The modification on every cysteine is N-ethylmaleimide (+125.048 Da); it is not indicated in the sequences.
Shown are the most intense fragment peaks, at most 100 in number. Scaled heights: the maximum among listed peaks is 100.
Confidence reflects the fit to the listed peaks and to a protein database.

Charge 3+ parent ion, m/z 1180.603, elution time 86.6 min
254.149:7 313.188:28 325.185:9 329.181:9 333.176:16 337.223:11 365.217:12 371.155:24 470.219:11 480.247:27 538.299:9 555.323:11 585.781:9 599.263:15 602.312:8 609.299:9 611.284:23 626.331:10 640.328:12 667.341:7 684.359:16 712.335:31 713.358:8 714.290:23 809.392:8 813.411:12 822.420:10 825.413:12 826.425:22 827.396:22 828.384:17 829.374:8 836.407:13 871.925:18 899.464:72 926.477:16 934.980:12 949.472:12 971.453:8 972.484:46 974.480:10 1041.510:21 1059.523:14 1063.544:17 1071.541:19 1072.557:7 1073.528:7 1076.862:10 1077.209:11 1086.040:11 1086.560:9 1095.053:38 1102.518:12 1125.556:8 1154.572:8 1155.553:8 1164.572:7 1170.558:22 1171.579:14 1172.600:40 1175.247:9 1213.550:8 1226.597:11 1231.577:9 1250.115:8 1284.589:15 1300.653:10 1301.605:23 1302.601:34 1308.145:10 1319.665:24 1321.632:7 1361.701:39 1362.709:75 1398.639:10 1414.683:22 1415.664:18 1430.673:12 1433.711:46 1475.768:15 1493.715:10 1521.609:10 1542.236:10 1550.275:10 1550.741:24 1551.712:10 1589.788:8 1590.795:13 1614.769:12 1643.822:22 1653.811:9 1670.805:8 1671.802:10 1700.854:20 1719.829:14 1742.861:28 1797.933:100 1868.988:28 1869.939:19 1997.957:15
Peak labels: 1797.933 -> y16+, 899.464 -> y16++, 1433.711 -> y12+, 972.484 -> y8+, 1172.600 -> y10+, 1302.601 -> b11+ iso1, 712.335 -> y6+, 1742.861 -> b15+, 313.188 -> b3+, 1868.988 -> y17+, 480.247 -> y4+, 1319.665 -> y11+, 611.284 -> y5+, 1301.605 -> b11+, 1170.558 -> b10+, 827.396 -> b14-H2O++, 1643.822 -> y14+, 1414.683 -> b12+, 1041.510 -> b9+, 1700.854 -> y15+, 1071.541 -> y9+, 871.925 -> b15++, 1063.544 -> y19++, 684.359 -> b6+, 926.477 -> b8+, 333.176 -> y3+, 1284.589 -> b11-NH3+, 836.407 -> b14++, 813.411 -> b7+, 825.413 -> y7+, 934.980 -> y17++, 365.217 -> internal-PGPI, 555.323 -> b5+, 1226.597 -> b22-NH3++, 1671.802 -> b14+, 822.420 -> y14++, 1550.275 -> y27++, 626.331 -> internal-PGPINF, 1653.811 -> b14-H2O+, 329.181 -> internal-KEA, 325.185 -> internal-PIN, 538.299 -> b5-NH3+, 585.781 -> b10++, 1250.115 -> y22++, 1154.572 -> y10-H2O+, 1155.553 -> y10-NH3+, 667.341 -> b6-NH3+
Candidate: VNVKNEEIDEMIKEAPGPINFTVFLTMFGEK
Confidence: 0.99
Other possibilities: none close
PTMs: none
Molecular formula: C160H251N37O49S2
Bond coverage: 24 of 30
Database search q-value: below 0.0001
Protein: Myosin regulatory light chain 2, ventricular/cardiac muscle isoform (Myl2, P08733)
Observed mass: 3538.787 Da

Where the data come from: Material from Rattus norvegicus was analysed. The sample: material: cardiac mitochondria; treatment: ex vivo ischemia-reperfusion; medium: hyperglycemic Krebs-Henseleit buffer. The peptides come from proteins digested with trypsin. Run on Q Exactive HF.